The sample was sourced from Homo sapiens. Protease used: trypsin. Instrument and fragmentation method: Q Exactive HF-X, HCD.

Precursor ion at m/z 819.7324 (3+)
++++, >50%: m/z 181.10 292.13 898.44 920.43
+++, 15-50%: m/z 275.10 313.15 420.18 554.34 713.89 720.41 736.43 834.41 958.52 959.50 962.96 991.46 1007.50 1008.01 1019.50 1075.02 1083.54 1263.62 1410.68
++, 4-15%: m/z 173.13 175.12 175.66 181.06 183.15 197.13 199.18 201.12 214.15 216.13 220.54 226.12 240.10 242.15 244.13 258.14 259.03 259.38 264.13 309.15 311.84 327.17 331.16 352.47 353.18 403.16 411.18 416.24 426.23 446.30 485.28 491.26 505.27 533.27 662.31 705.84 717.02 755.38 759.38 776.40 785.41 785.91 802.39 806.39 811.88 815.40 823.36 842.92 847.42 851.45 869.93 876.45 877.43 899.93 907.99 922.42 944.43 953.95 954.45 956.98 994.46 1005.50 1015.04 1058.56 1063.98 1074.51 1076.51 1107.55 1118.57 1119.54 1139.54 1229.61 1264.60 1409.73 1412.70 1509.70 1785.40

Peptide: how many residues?
Peptide length = 23 residues.

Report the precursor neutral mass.
2456.175 Da, where the mass equals 3 times (m/z − 1.00728).

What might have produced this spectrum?
1) YQQLEGAGTVFGSKAPGPAMYER: very strong

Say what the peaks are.
173.13,int(TV-CO)
175.12,y1
201.12,int(TV)
214.15,int(QL-CO)
216.13,int(SK)
226.12,int(APG)
242.15,int(QL)
258.14,int(GTV)
264.13,a2
275.10,b2-NH3
292.13,b2
403.16,b3-NH3
420.18,b3
533.27,b4
662.31,b5
705.84,y13++
755.38,y14++
823.36,y7
834.41,y16++
869.93,y17++
898.44,y18++
920.43,y8
953.95,y19-H2O++
954.45,y19-NH3++
962.96,y19++
991.46,y9
1019.50,y20++
1074.51,y21-H2O++
1075.02,y21-NH3++
1083.54,y21++
1119.54,y10
1263.62,y12
1410.68,y13